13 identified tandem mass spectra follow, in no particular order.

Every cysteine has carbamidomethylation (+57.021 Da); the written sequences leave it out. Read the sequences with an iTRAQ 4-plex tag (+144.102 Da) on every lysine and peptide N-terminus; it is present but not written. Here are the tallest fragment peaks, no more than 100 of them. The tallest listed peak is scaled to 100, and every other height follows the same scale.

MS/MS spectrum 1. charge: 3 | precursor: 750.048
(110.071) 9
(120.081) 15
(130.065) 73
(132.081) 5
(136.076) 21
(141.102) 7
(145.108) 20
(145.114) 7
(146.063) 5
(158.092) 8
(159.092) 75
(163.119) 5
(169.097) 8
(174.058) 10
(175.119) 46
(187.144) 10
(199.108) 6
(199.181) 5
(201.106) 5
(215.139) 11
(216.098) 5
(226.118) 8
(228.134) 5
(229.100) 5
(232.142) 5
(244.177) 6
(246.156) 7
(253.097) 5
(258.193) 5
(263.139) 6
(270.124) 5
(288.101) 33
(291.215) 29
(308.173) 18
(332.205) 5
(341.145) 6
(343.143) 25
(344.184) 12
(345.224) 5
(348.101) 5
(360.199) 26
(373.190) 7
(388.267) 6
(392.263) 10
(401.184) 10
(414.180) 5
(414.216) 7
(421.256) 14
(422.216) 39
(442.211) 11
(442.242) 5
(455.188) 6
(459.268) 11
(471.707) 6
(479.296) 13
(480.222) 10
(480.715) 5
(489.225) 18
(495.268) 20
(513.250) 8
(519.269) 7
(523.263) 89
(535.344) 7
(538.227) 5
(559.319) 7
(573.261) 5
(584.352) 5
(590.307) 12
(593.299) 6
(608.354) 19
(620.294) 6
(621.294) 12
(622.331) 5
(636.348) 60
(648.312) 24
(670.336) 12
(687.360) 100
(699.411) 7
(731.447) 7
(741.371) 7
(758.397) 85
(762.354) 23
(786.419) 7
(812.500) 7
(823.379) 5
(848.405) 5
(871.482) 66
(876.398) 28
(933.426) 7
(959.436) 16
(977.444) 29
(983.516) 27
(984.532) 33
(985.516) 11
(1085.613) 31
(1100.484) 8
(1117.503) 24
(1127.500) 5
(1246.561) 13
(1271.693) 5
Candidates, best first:
1. YNPENNTWTLIAPMNVAR	confident
Peak identities: y1 at 175.119, y2 at 246.156, y3 at 345.224, y4 at 459.268, y5 at 590.307, y6 at 687.360, y6++ at 344.184, y7 at 758.397, y8 at 871.482, y10 at 1085.613, y11 at 1271.693, y11++ at 636.348, b1 at 308.173, b2 at 422.216, b3 at 519.269, b4 at 648.312, b5 at 762.354, b6 at 876.398, b7 at 977.444, y1-NH3 at 158.092, y4-NH3 at 442.242, y6-NH3 at 670.336, y7-NH3 at 741.371, b7-H2O at 959.436, b9-H2O at 1246.561, a6 at 848.405, internal-AP-CO at 141.102, internal-AP at 169.097, internal-TL-CO at 187.144, internal-PM-CO at 201.106, internal-TL at 215.139, internal-NT at 216.098, internal-PM at 229.100, internal-NPE at 341.145, internal-PMN at 343.143, internal-APMN at 414.180, internal-PMNV at 442.211, internal-NPEN at 455.188, internal-PMNVA at 513.250, imm Y at 136.076, imm W at 159.092, intact tag at 145.108

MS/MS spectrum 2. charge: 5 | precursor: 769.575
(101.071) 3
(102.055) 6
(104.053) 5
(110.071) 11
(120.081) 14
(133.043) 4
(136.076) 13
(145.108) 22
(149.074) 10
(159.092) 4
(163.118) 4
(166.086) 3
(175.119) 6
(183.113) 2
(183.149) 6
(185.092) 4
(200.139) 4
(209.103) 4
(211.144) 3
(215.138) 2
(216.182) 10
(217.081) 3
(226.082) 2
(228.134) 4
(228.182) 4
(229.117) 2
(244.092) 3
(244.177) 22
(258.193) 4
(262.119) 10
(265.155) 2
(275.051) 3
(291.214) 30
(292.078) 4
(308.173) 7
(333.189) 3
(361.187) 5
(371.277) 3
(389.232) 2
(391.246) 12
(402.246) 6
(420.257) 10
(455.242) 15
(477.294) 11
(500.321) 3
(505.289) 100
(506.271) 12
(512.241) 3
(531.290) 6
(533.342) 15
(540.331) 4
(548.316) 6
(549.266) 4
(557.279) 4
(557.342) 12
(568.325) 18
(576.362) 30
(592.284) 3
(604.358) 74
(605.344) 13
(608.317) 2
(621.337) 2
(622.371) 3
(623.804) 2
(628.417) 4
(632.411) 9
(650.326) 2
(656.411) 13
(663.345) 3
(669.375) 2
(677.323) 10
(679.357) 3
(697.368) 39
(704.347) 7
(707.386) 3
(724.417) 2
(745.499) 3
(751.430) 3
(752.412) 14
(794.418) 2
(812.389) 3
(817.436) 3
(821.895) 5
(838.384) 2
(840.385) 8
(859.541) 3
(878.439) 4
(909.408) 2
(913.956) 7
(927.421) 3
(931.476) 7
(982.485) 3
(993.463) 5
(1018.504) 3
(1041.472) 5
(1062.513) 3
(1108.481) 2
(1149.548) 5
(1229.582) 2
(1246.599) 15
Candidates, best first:
1. YFIEPLSSENLDEQAHALFKDDSNEDQEK	confident
Peak identities: y1 at 291.214, y2 at 420.257, y3 at 548.316, y4 at 663.345, y7 at 993.463, y8 at 1108.481, y11++ at 821.895, y12++ at 878.439, y13++ at 913.956, y14++ at 982.485, b1 at 308.173, b2 at 455.242, b3 at 568.325, b4 at 697.368, b5 at 794.418, y2-H2O at 402.246, y3-NH3 at 531.290, b4-H2O at 679.357, a3 at 540.331, a4 at 669.375, internal-FKDD at 650.326, imm Q at 101.071, imm E at 102.055, imm H at 110.071, imm F at 120.081, imm Y at 136.076, intact tag at 145.108

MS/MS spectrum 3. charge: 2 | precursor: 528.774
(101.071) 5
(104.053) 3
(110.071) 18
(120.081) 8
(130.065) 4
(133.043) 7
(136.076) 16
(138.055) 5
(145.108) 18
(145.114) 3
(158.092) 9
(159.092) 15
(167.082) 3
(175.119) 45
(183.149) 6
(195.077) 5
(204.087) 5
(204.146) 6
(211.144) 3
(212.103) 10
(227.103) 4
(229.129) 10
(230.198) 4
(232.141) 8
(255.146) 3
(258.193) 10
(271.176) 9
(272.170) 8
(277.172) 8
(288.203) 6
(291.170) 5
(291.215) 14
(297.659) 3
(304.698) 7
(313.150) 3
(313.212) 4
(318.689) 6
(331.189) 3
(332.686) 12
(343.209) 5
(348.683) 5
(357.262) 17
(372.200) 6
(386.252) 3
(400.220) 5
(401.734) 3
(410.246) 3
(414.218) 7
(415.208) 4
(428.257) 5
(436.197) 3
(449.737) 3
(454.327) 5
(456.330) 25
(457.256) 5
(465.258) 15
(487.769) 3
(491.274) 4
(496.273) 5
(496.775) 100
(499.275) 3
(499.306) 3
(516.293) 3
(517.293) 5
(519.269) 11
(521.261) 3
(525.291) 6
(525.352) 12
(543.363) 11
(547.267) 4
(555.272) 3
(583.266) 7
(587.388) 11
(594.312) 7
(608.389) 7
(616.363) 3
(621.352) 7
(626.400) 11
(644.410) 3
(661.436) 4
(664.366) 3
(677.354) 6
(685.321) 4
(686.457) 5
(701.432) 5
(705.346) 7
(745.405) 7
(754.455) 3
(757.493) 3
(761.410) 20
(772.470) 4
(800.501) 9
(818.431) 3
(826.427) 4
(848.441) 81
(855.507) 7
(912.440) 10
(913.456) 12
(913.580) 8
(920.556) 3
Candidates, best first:
1. SGM[+15.9949]FWLR	probable
Peak identities: y1 at 175.119, y2 at 288.203, y4 at 621.352, b1 at 232.141, b3 at 436.197, b4 at 583.266, y1-NH3 at 158.092, y2-NH3 at 271.176, y3-NH3 at 457.256, y6-CH4SO at 761.410, b3-CH4SO at 372.200, b4-CH4SO at 519.269, b5-CH4SO at 705.346, b6-CH4SO at 818.431, a1 at 204.146, a4 at 555.272, parent-CH4SO++ at 496.775, imm M at 104.053, imm F at 120.081, imm W at 159.092, intact tag at 145.108

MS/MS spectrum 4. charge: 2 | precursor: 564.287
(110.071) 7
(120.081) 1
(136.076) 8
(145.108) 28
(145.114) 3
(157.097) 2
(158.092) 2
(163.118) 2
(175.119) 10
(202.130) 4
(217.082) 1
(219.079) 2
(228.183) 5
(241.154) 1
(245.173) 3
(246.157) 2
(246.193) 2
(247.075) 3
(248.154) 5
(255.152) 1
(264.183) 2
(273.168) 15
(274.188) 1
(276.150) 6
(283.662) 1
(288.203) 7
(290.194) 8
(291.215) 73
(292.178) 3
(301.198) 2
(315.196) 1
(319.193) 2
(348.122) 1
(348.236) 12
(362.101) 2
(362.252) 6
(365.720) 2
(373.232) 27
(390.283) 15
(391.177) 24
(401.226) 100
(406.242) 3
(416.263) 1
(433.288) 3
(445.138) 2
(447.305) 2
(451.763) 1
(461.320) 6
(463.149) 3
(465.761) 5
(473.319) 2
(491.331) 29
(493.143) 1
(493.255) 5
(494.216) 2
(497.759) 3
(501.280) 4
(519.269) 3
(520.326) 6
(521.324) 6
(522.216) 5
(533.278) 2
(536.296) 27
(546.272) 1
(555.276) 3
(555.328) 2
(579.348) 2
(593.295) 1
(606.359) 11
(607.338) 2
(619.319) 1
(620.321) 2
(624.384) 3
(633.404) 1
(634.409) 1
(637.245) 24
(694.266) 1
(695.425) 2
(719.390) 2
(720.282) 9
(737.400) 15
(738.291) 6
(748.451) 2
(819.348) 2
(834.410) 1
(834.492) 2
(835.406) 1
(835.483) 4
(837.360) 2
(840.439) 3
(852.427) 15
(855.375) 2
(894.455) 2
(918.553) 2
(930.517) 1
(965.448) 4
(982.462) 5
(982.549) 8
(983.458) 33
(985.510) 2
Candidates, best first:
1. MDMDTVK	confident
Peak identities: y1 at 291.215, y2 at 390.283, y3 at 491.331, y4 at 606.359, y5 at 737.400, y6 at 852.427, b1 at 276.150, b2 at 391.177, b3 at 522.216, b4 at 637.245, b5 at 738.291, b6 at 837.360, y1-NH3 at 274.188, y3-H2O at 473.319, y5-H2O at 719.390, y6-H2O at 834.410, y6-NH3 at 835.406, b5-H2O at 720.282, b6-H2O at 819.348, a1 at 248.154, internal-MDT at 348.122, internal-DMD at 362.101, internal-DMDT at 463.149, intact tag at 145.108

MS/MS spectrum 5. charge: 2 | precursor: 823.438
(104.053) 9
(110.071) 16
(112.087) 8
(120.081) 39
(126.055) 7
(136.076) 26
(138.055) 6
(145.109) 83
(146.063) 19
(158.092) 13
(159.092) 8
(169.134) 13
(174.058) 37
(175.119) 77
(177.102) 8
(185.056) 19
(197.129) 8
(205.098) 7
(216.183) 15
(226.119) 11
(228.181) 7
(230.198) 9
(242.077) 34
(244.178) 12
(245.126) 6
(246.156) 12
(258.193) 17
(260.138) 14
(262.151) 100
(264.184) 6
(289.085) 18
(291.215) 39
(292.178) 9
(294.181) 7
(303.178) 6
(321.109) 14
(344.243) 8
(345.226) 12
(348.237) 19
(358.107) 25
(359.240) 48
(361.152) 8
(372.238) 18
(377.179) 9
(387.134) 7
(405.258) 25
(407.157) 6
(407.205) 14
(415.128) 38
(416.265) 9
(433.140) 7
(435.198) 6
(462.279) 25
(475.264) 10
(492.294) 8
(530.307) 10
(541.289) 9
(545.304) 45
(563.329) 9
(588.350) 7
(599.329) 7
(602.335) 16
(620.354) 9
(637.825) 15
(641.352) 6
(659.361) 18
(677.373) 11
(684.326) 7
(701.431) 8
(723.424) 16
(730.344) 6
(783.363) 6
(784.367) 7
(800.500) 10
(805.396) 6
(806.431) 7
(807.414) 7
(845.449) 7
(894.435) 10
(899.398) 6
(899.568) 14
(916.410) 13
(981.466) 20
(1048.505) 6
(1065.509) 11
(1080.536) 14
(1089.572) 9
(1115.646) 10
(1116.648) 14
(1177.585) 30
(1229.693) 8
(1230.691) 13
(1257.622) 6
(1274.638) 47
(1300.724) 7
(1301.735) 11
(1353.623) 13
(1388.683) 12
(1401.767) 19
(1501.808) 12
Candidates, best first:
1. LNPPVSSFDADIAR	confident
Peak identities: y1 at 175.119, y2 at 246.156, y3 at 359.240, y5 at 545.304, y8 at 894.435, y9 at 981.466, y10 at 1080.536, y11 at 1177.585, y12 at 1274.638, y12++ at 637.825, y13 at 1388.683, b1 at 258.193, b2 at 372.238, y1-NH3 at 158.092, y12-NH3 at 1257.622, a1 at 230.198, a2 at 344.243, internal-PPV at 294.181, imm R-NH3 at 112.087, imm F at 120.081, intact tag at 145.109

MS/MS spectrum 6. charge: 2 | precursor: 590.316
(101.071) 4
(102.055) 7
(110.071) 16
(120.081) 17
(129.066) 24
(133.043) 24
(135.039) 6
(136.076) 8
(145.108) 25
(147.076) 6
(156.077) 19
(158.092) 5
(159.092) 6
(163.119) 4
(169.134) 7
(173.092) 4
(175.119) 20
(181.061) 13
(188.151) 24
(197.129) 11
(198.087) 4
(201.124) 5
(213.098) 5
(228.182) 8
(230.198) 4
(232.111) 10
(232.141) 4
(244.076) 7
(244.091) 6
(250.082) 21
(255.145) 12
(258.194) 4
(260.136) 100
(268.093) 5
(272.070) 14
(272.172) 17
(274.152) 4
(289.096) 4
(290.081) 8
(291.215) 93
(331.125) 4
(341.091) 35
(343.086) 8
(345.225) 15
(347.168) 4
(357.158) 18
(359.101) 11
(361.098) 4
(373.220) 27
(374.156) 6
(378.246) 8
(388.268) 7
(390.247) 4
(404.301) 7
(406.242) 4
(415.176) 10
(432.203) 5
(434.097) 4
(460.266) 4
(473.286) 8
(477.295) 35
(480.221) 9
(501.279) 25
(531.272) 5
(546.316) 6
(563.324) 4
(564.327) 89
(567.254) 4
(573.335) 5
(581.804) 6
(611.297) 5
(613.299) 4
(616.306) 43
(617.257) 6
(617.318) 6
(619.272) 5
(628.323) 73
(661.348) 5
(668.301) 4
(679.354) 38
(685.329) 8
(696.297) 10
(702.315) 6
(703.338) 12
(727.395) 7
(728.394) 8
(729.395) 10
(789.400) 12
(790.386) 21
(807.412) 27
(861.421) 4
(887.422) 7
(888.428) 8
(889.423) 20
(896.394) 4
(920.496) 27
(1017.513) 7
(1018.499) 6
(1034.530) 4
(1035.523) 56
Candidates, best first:
1. DIQDSWK	confident
Peak identities: y1 at 291.215, y2 at 477.295, y3 at 564.327, y4 at 679.354, y5 at 807.412, y6 at 920.496, b1 at 260.136, b2 at 373.220, b3 at 501.279, b4 at 616.306, b5 at 703.338, b6 at 889.423, y2-NH3 at 460.266, y3-H2O at 546.316, y4-H2O at 661.348, y5-H2O at 789.400, y5-NH3 at 790.386, b5-H2O at 685.329, a1 at 232.141, a2 at 345.225, a3 at 473.286, a6 at 861.421, parent-NH3++ at 581.804, internal-QD at 244.091, internal-QDS at 331.125, imm Q at 101.071, imm W at 159.092, intact tag at 145.108

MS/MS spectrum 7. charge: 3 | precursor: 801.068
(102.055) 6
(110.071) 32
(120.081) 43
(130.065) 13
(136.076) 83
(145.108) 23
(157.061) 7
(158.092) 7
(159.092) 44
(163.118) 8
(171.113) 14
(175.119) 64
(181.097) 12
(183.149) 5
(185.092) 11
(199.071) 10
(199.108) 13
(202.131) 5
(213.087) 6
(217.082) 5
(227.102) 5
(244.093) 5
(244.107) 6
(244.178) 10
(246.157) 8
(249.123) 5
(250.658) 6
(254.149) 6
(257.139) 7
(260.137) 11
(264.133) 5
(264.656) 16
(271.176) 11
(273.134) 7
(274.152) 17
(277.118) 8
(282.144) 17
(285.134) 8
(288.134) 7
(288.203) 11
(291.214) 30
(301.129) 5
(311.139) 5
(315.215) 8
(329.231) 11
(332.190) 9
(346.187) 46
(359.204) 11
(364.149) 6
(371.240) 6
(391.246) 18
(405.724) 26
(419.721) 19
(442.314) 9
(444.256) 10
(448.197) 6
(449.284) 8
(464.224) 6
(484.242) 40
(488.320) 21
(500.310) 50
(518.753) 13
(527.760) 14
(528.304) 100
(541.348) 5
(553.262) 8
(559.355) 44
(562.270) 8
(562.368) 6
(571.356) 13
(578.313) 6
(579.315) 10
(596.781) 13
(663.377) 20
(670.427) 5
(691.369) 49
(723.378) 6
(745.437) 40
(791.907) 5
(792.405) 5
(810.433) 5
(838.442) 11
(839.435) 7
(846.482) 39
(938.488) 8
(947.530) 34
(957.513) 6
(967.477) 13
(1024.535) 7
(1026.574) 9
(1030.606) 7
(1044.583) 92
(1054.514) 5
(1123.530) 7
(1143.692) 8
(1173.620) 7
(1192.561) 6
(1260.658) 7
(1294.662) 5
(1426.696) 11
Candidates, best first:
1. VFHYFESSSEPTTWASIIR	confident
Peak identities: y1 at 175.119, y2 at 288.203, y4 at 488.320, y5 at 559.355, y6 at 745.437, y7 at 846.482, y8 at 947.530, y9 at 1044.583, y10 at 1173.620, y11 at 1260.658, b1 at 244.178, b2 at 391.246, b3 at 528.304, b3++ at 264.656, b4 at 691.369, b4++ at 346.187, b5 at 838.442, b5++ at 419.721, b6 at 967.477, b6++ at 484.242, b7 at 1054.514, b7++ at 527.760, y1-NH3 at 158.092, y2-NH3 at 271.176, y5-H2O at 541.348, y9-H2O at 1026.574, y10-H2O++ at 578.313, b7-H2O++ at 518.753, b8-H2O at 1123.530, b8-H2O++ at 562.270, a3 at 500.310, a4 at 663.377, internal-PT-CO at 171.113, internal-PT-H2O at 181.097, internal-ES-H2O at 199.071, internal-PT at 199.108, internal-ES at 217.082, internal-EP at 227.102, internal-FE-CO at 249.123, internal-FH-CO at 257.139, internal-TW-CO at 260.137, internal-HY-CO at 273.134, internal-FE at 277.118, internal-FH at 285.134, internal-TW at 288.134, internal-HY at 301.129, internal-YF at 311.139, internal-FES at 364.149, internal-FHY at 448.197, imm E at 102.055, imm H at 110.071, imm F at 120.081, imm Y at 136.076, imm W at 159.092, intact tag at 145.108

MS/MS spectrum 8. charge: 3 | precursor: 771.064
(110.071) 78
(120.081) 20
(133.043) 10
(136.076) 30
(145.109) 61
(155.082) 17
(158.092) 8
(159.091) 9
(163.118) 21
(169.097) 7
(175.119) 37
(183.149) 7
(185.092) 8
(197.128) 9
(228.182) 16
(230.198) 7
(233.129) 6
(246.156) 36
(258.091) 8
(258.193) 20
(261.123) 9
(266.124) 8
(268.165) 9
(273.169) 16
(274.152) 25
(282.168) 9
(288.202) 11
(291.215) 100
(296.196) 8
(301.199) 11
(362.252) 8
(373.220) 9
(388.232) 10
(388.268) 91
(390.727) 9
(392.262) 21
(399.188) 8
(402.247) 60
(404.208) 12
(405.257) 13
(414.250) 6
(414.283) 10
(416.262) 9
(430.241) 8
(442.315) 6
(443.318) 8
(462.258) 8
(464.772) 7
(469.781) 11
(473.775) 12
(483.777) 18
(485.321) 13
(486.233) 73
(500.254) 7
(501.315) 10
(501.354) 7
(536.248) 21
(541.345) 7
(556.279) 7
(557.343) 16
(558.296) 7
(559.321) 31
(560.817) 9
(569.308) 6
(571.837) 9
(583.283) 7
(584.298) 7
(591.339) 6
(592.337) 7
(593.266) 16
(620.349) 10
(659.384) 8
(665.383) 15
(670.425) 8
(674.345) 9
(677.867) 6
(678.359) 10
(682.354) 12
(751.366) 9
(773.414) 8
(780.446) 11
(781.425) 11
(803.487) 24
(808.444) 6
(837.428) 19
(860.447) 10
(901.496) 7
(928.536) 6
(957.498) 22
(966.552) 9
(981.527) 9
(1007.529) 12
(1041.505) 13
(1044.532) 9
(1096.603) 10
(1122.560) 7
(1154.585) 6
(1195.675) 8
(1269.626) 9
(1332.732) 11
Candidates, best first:
1. QLVEGHHEPYLLCWNK	probable
Peak identities: y1 at 291.215, y2 at 405.257, y3 at 591.339, y4 at 751.366, b1 at 273.169, b3 at 485.321, b6 at 808.444, y2-NH3 at 388.232, b9-NH3 at 1154.585, a6 at 780.446, imm H at 110.071, imm C(cam) at 133.043, imm Y at 136.076, imm W at 159.091, intact tag at 145.109

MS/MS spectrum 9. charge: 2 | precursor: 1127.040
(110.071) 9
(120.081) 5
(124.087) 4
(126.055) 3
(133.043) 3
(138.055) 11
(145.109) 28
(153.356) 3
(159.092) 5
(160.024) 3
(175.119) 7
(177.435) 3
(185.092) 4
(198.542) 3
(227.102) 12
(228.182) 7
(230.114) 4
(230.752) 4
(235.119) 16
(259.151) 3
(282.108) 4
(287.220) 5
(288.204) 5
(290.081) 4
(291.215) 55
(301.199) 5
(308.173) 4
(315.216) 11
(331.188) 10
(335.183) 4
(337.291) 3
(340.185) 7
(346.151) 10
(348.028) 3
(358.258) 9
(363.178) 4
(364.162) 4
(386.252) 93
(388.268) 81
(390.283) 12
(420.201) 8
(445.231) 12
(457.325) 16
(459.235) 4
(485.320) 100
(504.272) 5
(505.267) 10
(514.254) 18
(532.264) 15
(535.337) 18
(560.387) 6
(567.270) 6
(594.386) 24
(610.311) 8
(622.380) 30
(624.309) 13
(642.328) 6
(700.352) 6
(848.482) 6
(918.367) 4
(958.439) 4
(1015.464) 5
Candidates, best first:
1. WNSPAEEGLSDCEVFPK	confident
Peak identities: y1 at 291.215, y2 at 388.268, y3 at 535.337, b1 at 331.188, b2 at 445.231, b3 at 532.264, b5 at 700.352, b7 at 958.439, b8 at 1015.464, b3-H2O at 514.254, a3 at 504.272, imm F at 120.081, imm C(cam) at 133.043, imm W at 159.092, intact tag at 145.109

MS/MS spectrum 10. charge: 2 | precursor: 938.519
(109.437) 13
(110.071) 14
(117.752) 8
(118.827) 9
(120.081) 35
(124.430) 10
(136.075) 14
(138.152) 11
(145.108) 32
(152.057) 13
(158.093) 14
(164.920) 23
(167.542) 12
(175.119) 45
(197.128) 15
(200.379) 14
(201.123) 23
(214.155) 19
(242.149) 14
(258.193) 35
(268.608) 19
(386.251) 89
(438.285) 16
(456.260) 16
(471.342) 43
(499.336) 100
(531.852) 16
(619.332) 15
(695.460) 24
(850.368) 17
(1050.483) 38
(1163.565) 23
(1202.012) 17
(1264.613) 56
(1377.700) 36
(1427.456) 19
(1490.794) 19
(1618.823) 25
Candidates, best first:
1. LQLLTLSAMCQNLAR	confident
Peak identities: y1 at 175.119, y9 at 1050.483, y10 at 1163.565, y11 at 1264.613, y12 at 1377.700, y13 at 1490.794, b1 at 258.193, b2 at 386.251, b3 at 499.336, y1-NH3 at 158.093, y4-NH3 at 456.260, b5-H2O at 695.460, a3 at 471.342, internal-LS at 201.123, internal-QL-CO at 214.155, internal-QL at 242.149, intact tag at 145.108

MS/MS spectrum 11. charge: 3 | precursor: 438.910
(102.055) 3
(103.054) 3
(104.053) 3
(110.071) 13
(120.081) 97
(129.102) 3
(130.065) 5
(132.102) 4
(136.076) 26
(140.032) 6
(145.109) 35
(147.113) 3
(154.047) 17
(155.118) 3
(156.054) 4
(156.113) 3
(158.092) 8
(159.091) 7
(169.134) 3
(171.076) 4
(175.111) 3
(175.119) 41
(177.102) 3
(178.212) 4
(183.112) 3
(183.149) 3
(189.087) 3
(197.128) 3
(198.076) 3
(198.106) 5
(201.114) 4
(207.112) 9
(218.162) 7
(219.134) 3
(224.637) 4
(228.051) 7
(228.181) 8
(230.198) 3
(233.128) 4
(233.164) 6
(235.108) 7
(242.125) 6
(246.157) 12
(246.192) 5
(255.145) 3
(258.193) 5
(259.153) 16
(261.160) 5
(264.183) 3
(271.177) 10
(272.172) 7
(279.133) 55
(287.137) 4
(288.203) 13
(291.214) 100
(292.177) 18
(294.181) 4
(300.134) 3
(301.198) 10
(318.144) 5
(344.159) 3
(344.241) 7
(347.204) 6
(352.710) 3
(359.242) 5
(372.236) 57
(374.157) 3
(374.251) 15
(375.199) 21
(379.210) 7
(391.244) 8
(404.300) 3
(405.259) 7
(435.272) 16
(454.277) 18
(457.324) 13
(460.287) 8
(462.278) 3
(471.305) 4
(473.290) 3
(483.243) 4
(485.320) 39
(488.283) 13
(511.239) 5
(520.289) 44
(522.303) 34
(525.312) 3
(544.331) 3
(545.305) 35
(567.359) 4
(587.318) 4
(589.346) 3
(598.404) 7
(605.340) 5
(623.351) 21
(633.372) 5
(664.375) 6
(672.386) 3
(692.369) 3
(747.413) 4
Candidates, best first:
1. TELGFTSFIR	confident
Peak identities: y1 at 175.119, y2 at 288.203, y3 at 435.272, y4 at 522.303, y5 at 623.351, b1 at 246.157, b2 at 375.199, b3 at 488.283, b4 at 545.305, b5 at 692.369, y1-NH3 at 158.092, y2-NH3 at 271.177, y5-H2O at 605.340, a1 at 218.162, a2 at 347.204, a3 at 460.287, a5 at 664.375, imm E at 102.055, imm F at 120.081, intact tag at 145.109

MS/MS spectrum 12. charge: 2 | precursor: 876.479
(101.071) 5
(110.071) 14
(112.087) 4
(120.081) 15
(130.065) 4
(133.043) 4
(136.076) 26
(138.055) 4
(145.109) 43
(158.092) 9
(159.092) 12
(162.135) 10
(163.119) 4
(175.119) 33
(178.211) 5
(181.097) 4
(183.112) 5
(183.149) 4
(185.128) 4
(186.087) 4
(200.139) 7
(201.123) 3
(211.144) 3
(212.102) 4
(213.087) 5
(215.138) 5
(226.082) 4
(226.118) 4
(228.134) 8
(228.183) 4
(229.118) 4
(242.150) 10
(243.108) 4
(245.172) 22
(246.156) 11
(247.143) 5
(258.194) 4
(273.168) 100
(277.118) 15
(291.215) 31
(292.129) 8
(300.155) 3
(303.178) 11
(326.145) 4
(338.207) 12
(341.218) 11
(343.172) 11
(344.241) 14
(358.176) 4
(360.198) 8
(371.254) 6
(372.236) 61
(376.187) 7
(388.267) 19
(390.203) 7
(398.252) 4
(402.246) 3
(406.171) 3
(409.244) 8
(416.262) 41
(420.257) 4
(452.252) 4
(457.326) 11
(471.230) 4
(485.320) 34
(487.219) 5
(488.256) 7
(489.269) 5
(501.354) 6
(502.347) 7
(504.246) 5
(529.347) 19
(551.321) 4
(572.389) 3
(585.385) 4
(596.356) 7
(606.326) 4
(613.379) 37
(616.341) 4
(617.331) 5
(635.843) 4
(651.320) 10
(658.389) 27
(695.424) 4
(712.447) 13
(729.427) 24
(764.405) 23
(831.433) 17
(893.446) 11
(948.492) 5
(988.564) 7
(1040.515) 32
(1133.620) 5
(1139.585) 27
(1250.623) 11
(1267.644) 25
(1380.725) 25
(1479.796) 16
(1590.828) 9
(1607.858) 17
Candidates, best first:
1. QVLQVFELYQNAR	confident
Peak identities: y1 at 175.119, y2 at 246.156, y3 at 360.198, y4 at 488.256, y5 at 651.320, y6 at 764.405, y7 at 893.446, y8 at 1040.515, y9 at 1139.585, y10 at 1267.644, y11 at 1380.725, y12 at 1479.796, b1 at 273.168, b2 at 372.236, b3 at 485.320, b4 at 613.379, b5 at 712.447, b7 at 988.564, y1-NH3 at 158.092, y3-NH3 at 343.172, y4-NH3 at 471.230, y10-NH3 at 1250.623, b4-NH3 at 596.356, b5-NH3 at 695.424, a1 at 245.172, a2 at 344.241, a3 at 457.326, a4 at 585.385, internal-NA at 186.087, internal-QV-CO at 200.139, internal-QV at 228.134, internal-LQ at 242.150, internal-QN at 243.108, internal-VF at 247.143, internal-FE at 277.118, internal-YQ at 292.129, internal-VLQ at 341.218, internal-VFE-H2O at 358.176, internal-VFE at 376.187, internal-FEL at 390.203, internal-YQN at 406.171, internal-VFEL at 489.269, internal-QVFE at 504.246, imm Q at 101.071, imm R-NH3 at 112.087, imm F at 120.081, imm Y at 136.076, intact tag at 145.109

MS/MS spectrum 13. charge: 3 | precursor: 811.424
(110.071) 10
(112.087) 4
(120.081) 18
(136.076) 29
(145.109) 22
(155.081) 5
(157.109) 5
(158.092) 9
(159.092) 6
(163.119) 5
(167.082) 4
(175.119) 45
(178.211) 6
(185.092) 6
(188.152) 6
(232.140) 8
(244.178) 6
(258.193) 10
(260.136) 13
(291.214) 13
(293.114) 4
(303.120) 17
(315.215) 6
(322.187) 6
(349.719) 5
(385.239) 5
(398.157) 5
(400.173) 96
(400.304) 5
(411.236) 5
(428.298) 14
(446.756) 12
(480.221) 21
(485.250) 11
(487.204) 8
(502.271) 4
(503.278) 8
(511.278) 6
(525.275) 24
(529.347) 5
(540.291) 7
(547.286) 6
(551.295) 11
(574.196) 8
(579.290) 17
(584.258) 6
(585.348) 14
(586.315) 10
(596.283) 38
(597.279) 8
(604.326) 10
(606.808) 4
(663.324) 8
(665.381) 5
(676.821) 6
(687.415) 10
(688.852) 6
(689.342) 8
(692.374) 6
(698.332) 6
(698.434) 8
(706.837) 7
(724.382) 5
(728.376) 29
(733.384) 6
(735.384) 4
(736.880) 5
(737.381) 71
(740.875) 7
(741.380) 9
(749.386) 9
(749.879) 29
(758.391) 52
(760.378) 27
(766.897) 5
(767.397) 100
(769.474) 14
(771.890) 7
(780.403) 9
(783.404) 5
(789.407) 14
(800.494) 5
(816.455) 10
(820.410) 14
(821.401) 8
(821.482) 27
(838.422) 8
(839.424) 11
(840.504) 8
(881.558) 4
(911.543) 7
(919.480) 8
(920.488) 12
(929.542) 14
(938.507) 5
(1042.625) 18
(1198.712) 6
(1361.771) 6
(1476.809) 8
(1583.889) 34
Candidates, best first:
1. VVNQLAAAYEQDLLPGGCTLR	probable
Peak identities: y1 at 175.119, y6 at 663.324, y7 at 760.378, y10++ at 551.295, b1 at 244.178, b4 at 585.348, b5 at 698.434, b6 at 769.474, b7 at 840.504, b8 at 911.543, y1-H2O at 157.109, y1-NH3 at 158.092, y11-NH3++ at 606.808, imm R-NH3 at 112.087, imm Y at 136.076, intact tag at 145.109

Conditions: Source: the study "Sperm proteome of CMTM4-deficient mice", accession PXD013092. The sample analysed here came from Mus musculus. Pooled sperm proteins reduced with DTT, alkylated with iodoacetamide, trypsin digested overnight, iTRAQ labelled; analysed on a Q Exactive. Recorded for this sample: material: sperm; itraq mix: Cmtm4 knockout and wild type. The proteins were cleaved with trypsin. The experiment used Q Exactive as its mass spectrometer.